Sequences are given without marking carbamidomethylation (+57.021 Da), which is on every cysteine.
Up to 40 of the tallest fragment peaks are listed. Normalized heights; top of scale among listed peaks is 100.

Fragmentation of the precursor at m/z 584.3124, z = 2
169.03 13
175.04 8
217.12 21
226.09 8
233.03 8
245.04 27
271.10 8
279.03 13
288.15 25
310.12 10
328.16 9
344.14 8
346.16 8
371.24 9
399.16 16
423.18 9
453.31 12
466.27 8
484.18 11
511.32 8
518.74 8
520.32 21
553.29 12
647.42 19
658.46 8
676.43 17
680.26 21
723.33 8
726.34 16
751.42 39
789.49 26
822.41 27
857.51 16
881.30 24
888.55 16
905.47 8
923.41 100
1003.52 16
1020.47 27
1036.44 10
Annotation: a2 (217.12) | b2 (245.04) | b3-H2O (328.16) | b3 (346.16) | b4-H2O (399.16) | y3 (423.18) | y5 (680.26) | y6 (751.42) | y7 (822.41) | y8 (923.41) | b9-H2O (1003.52) | y9-H2O (1036.44)
Top candidate: IMTAAQEYLK, secure
Formula: C52H86N12O16S; Monoisotopic mass: 1166.6005 Da; Mass error: +8.3 ppm; Matched intensity: 45%; Bond coverage: 5 of 9; Observed mass: 1166.610 Da

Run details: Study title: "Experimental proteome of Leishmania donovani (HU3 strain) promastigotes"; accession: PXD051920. The sample was prepared from Leishmania donovani. Recorded for this sample: strain: HU3; material: promastigote cells; time: mid-logarithmic growth phase; medium: RPMI with 10% fetal bovine serum and hemin. The protein sample was treated with trypsin for digestion. Instrument used: LTQ Orbitrap Velos. Low-resolution MS/MS; allow 0.5 m/z on fragment masses.